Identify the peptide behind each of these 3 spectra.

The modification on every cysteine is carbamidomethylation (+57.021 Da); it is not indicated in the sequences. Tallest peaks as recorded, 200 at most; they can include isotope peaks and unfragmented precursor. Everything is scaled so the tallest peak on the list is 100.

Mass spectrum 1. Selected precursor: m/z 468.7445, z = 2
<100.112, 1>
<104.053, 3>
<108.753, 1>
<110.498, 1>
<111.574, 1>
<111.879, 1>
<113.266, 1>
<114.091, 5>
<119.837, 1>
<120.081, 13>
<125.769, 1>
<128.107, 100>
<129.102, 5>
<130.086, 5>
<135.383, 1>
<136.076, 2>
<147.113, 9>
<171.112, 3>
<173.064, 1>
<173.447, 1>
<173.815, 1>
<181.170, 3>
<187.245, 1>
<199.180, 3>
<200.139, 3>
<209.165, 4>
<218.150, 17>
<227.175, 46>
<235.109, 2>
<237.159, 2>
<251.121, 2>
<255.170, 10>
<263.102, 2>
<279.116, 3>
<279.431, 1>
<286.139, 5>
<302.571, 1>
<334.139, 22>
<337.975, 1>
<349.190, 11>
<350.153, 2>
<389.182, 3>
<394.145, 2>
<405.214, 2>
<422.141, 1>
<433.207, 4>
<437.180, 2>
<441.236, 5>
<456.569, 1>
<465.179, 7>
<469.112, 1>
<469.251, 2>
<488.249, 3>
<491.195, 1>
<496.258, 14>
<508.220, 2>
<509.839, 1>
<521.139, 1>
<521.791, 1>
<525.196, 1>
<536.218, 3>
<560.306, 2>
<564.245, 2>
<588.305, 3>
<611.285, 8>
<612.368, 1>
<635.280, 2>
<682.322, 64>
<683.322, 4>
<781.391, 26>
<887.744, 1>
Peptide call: [Acetyl]-LVADFMAK
Posterior probability: 99%
Share of listed intensity explained: 86%
Measured neutral mass: 935.474 Da
Residues whose order the peaks leave open: none
Fragment ions: 104.05 (Imm-M), 120.08 (Imm-F), 128.11 (a1), 129.10 (y1-H2O), 130.09 (y1-NH3), 147.11 (y1), 171.11 (internal VA), 200.14 (y2-H2O), 218.15 (y2), 227.18 (a2), 235.11 (internal DF-CO), 237.16 (b2-H2O), 251.12 (internal FM-CO), 255.17 (b2), 263.10 (internal DF), 279.12 (internal FM), 286.14 (internal VAD), 334.14 (internal ADF), 349.19 (y3), 350.15 (internal FMA), 394.15 (internal DFM), 433.21 (internal VADF), 441.24 (b4), 465.18 (internal ADFM), 496.26 (y4), 560.31 (a5), 588.31 (b5), 611.29 (y5), 682.32 (y6), 683.32 (y6 M+1), 781.39 (y7)

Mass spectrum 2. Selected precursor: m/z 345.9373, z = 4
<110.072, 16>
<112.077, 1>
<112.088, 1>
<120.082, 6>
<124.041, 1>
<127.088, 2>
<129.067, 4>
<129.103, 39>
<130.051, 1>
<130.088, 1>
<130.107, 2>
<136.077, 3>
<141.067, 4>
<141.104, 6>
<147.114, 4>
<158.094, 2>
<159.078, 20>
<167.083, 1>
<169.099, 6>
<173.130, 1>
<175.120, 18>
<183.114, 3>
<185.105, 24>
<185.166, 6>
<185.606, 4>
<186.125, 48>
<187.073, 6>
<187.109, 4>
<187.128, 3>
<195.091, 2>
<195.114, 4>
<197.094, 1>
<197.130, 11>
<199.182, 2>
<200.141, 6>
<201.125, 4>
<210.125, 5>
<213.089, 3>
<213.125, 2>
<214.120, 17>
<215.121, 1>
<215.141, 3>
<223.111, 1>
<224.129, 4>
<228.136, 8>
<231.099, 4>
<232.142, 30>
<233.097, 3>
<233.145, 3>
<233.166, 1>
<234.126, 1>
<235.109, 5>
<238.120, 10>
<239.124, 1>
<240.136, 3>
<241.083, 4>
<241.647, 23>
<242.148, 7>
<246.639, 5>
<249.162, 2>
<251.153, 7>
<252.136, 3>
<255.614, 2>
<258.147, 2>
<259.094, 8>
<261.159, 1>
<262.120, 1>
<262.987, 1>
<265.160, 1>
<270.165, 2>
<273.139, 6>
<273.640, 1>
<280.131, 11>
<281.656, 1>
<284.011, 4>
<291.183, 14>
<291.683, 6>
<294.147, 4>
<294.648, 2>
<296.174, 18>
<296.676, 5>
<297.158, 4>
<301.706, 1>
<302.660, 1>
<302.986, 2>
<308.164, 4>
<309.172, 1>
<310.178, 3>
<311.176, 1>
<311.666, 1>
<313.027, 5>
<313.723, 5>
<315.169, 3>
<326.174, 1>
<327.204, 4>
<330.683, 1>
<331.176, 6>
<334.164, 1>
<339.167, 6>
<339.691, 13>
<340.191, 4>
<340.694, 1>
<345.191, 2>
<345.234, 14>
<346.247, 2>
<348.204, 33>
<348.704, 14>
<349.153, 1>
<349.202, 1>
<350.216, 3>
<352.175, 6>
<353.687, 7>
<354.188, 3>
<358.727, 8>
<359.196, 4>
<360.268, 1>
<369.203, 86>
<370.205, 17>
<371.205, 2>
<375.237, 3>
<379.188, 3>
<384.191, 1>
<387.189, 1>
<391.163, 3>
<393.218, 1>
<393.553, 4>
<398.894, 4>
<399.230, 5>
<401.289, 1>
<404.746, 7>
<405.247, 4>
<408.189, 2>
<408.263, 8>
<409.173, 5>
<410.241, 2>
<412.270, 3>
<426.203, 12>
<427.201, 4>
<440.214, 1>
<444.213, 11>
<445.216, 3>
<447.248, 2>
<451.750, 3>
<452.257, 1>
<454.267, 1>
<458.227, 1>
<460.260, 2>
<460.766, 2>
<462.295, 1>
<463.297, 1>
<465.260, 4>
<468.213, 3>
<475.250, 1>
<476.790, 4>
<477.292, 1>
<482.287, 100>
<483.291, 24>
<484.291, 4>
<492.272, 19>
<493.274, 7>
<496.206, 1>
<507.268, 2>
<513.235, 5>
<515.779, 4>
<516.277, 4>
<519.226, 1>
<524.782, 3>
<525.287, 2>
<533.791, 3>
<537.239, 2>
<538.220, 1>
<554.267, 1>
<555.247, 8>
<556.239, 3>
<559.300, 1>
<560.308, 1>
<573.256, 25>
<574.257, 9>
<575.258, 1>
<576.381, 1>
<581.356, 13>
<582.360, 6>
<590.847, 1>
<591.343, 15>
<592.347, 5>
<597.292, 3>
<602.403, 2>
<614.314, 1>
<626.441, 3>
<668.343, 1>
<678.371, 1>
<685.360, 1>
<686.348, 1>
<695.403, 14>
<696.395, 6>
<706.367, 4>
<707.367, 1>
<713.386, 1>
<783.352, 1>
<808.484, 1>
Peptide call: N[Deamidated]AKEEINVLHGR
Posterior probability: 99%
Share of listed intensity explained: 61%
Protein's organism: Homo sapiens
Measured neutral mass: 1379.720 Da
Residues whose order the peaks leave open: N1-A2
Fragment ions: 110.07 (Imm-H), 112.09 (Imm-R-NH3), 158.09 (y1-NH3), 159.08 (a2), 175.12 (y1), 185.11 (y3²⁺), 185.61 (y3²⁺ M+1), 186.13 (internal NV-CO), 187.07 (b2), 187.13 (internal NV-CO M+1), 195.09 (internal HG), 200.14 (internal AK), 214.12 (internal NV), 215.12 (internal NV M+1), 228.14 (internal IN), 231.10 (internal EE-CO), 232.14 (y2), 233.15 (y2 M+1), 240.14 (internal KE-H2O), 241.08 (internal EE-H2O), 241.65 (y4²⁺), 242.15 (y4²⁺ M+1), 251.15 (internal LH), 258.15 (internal KE), 259.09 (internal EE), 270.17 (y7³⁺), 291.18 (y5²⁺), 291.68 (y5²⁺ M+1), 297.16 (b3-H2O), 315.17 (b3), 327.20 (internal INV), 339.69 (y6-NH3²⁺), 340.19 (y6-NH3²⁺ M+1), 340.69 (y6-NH3²⁺ M+2), 348.20 (y6²⁺), 348.70 (y6²⁺ M+1), 352.18 (y3-NH3), 369.20 (y3), 370.21 (y3 M+1), 371.21 (y3 M+2), 387.19 (internal KEE), 398.89 (y10³⁺), 399.23 (y10³⁺ M+1), 404.75 (y7²⁺), 405.25 (y7²⁺ M+1), 426.20 (b4-H2O), 444.21 (b4), 445.22 (b4 M+1), 458.23 (internal AKEE), 460.26 (y8-H2O²⁺), 460.77 (y8-H2O²⁺ M+1), 465.26 (y4-NH3), 482.29 (y4), 483.29 (y4 M+1), 484.29 (y4 M+2), 524.78 (y9-H2O²⁺), 525.29 (y9-H2O²⁺ M+1), 533.79 (y9²⁺), 555.25 (b5-H2O), 573.26 (b5), 574.26 (b5 M+1), 575.26 (b5 M+2), 581.36 (y5), 582.36 (y5 M+1), 678.37 (y6-NH3), 686.35 (b6), 695.40 (y6), 783.35 (b7-NH3), 808.48 (y7)

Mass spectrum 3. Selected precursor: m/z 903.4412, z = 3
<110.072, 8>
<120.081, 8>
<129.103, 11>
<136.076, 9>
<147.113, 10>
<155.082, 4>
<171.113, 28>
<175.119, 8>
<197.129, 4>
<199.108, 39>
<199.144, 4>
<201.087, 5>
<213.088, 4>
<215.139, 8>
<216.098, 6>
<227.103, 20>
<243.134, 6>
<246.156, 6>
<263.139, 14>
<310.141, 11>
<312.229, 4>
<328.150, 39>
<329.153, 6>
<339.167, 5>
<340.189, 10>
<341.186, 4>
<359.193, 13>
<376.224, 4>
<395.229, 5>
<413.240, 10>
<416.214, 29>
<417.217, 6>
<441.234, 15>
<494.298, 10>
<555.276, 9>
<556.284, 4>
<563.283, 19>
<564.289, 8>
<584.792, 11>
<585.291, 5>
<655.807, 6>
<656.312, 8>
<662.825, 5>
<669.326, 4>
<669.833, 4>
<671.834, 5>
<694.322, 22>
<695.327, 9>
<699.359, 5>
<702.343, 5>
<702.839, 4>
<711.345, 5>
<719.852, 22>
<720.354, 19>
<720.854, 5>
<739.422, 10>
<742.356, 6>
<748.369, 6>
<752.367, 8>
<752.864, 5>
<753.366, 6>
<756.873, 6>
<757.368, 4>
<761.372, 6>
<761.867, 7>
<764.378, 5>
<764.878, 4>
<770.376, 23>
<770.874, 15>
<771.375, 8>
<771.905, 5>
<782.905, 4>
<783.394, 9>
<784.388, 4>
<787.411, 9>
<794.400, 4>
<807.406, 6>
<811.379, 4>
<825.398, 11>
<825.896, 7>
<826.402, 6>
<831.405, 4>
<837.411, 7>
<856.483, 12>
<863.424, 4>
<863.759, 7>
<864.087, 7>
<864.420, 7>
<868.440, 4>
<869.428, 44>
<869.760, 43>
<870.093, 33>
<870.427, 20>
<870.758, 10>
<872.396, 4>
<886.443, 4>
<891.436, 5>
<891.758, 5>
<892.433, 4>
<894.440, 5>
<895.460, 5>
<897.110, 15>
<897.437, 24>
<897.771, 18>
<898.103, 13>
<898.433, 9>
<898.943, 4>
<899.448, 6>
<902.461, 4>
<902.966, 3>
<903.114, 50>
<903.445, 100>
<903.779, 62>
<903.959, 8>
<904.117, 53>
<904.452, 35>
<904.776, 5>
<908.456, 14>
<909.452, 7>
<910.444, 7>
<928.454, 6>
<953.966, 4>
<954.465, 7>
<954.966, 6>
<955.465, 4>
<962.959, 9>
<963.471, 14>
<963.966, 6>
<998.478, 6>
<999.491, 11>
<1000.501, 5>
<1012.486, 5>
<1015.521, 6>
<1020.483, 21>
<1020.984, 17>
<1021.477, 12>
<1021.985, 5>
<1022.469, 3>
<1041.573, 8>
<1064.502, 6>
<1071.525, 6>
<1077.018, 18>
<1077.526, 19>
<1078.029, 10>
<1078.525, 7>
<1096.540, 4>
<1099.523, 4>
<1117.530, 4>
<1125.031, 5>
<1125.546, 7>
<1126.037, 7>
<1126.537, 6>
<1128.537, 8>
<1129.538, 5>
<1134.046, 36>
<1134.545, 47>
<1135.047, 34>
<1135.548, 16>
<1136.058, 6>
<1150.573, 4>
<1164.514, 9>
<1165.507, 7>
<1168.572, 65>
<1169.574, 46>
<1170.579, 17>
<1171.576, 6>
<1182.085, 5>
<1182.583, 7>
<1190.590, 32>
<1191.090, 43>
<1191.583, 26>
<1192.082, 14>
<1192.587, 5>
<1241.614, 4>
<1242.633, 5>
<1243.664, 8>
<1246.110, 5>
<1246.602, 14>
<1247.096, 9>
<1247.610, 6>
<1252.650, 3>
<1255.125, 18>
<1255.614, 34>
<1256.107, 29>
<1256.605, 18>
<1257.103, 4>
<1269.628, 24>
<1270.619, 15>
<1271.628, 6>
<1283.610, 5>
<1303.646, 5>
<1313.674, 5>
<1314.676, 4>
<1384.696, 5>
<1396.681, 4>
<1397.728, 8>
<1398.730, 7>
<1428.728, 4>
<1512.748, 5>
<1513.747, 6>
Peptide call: TPELNLDQFHDKTPYTIMFGPDK via the M+1 peak
Posterior probability: 90%
Share of listed intensity explained: 73%
Protein's organism: Homo sapiens
Measured neutral mass: 2707.302 Da (M+1 peak)
Residues whose order the peaks leave open: Q8-F9, P21-D22
Fragment ions: 110.07 (Imm-H), 120.08 (Imm-F), 129.10 (y1-H2O), 136.08 (Imm-Y), 147.11 (y1), 155.08 (internal GP), 171.11 (a2), 197.13 (internal TI-H2O), 199.11 (b2), 213.09 (internal PD), 215.14 (internal TI), 227.10 (internal PE), 243.13 (internal EL), 310.14 (b3-H2O), 328.15 (b3), 329.15 (b3 M+1), 340.19 (internal PEL), 341.19 (y3-H2O), 359.19 (y3), 413.24 (a4), 416.21 (y4), 417.22 (y4 M+1), 441.23 (b4), 555.28 (b5), 556.28 (b5 M+1), 563.28 (y5), 564.29 (y5 M+1), 584.79 (y10²⁺), 585.29 (y10²⁺ M+1), 655.81 (b11²⁺), 656.31 (b11²⁺ M+1), 694.32 (y6), 695.33 (y6 M+1), 699.36 (y12²⁺), 711.35 (b12-NH3²⁺), 719.85 (b12²⁺), 720.35 (b12²⁺ M+1), 720.85 (b12²⁺ M+2), 748.37 (y13-NH3²⁺), 753.37 (internal PYTIMF), 756.87 (y13²⁺), 761.37 (b13-H2O²⁺), 761.87 (b13-NH3²⁺), 770.38 (b13²⁺), 770.87 (b13²⁺ M+1), 771.38 (b13²⁺ M+2), 783.39 (b7), 807.41 (y7), 825.40 (y14²⁺), 825.90 (y14²⁺ M+1), 826.40 (y14²⁺ M+2), 869.43 (y22³⁺), 869.76 (y22³⁺ M+1), 870.09 (y22³⁺ M+2), 870.43 (y22³⁺ M+3), 891.44 (y8-NH3), 892.43 (y8-NH3 M+1), 897.11 (precursor-H2O³⁺), 897.44 (precursor-H2O³⁺ M+1), 897.77 (precursor-H2O³⁺ M+2), 898.10 (precursor-H2O³⁺ M+3), 903.11 (precursor³⁺), 903.45 (precursor³⁺ M+1), 903.78 (precursor³⁺ M+2), 904.12 (precursor³⁺ M+3), 908.46 (y8), 909.45 (y8 M+1), 953.97 (y16-H2O²⁺), 954.47 (y16-NH3²⁺), 954.97 (y16-NH3²⁺ M+1), 955.47 (y16-NH3²⁺ M+2), 962.96 (y16²⁺), 1020.48 (y17²⁺), 1020.98 (y17²⁺ M+1), 1021.48 (y17²⁺ M+2), 1021.99 (y17²⁺ M+3), 1064.50 (b18-NH3²⁺), 1071.53 (y9), 1077.02 (y18²⁺), 1077.53 (y18²⁺ M+1), 1078.03 (y18²⁺ M+2), 1078.53 (y18²⁺ M+3), 1125.03 (y19-H2O²⁺), 1134.05 (y19²⁺), 1134.55 (y19²⁺ M+1), 1135.05 (y19²⁺ M+2), 1135.55 (y19²⁺ M+3), 1150.57 (y10-H2O), 1168.57 (y10), 1169.57 (y10 M+1), 1170.58 (y10 M+2), 1171.58 (y10 M+3), 1182.09 (y20-NH3²⁺), 1182.58 (y20-NH3²⁺ M+1), 1190.59 (y20²⁺), 1191.09 (y20²⁺ M+1), 1191.58 (y20²⁺ M+2), 1192.08 (y20²⁺ M+3), 1246.11 (y21-H2O²⁺), 1246.60 (y21-NH3²⁺), 1247.10 (y21-NH3²⁺ M+1), 1255.13 (y21²⁺), 1269.63 (y11), 1303.65 (y22²⁺), 1397.73 (y12), 1398.73 (y12 M+1), 1512.75 (y13), 1513.75 (y13 M+1)

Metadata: The sample derives from Homo sapiens. Proteins were proteolysed with trypsin. Acquired with HCD fragmentation.